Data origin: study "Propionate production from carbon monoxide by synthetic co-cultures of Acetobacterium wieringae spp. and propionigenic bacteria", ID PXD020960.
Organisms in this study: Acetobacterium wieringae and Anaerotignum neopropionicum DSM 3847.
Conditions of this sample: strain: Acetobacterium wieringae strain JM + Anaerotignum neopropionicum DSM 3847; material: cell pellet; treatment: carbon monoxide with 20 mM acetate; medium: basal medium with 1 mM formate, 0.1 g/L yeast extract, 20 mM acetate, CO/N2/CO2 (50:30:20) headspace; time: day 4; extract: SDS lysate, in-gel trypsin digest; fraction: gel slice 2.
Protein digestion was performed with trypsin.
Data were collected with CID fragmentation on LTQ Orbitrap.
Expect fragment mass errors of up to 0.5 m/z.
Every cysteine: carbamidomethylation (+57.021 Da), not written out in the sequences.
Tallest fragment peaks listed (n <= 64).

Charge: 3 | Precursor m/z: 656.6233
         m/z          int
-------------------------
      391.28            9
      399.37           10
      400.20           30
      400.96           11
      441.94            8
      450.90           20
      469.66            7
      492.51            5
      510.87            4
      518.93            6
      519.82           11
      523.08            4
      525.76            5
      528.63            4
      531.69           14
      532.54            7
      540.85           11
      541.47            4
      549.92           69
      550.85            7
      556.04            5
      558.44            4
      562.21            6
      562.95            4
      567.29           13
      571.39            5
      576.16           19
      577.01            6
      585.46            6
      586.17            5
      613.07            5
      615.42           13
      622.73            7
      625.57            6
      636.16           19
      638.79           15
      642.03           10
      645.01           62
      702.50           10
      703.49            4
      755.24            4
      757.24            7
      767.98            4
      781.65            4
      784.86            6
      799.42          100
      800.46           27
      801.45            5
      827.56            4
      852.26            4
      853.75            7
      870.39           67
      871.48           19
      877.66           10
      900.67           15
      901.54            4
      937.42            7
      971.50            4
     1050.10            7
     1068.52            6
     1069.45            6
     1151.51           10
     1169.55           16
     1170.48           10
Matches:
1. ITADHGCDPTTPSTDHSR | confident
Elemental formula: C78H122N26O32S; Monoisotopic mass: 1966.8439 Da; Bond coverage: 7 of 17; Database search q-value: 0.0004; Protein match: Phosphopentomutase (deoB, A0A136WBJ8); Location: 323-340; Order not fixed by the main ion series: I1-T2, A3-D8, P9-T10, T14-D15, H16-R18
What each peak is:
399.37 → y3
615.42 → y5
702.50 → y6
799.42 → y7
400.20 → y7^2
900.67 → y8
450.90 → y8^2
549.92 → y10^2
877.66 → y16^2
870.39 → b8
1068.52 → b10
1169.55 → b11
540.85 → y10-H2O^2
1151.51 → b11-H2O
567.29 → a6
703.49 → y6 M+1
800.46 → y7 M+1
871.48 → b8 M+1
901.54 → y8 M+1
1170.48 → b11 M+1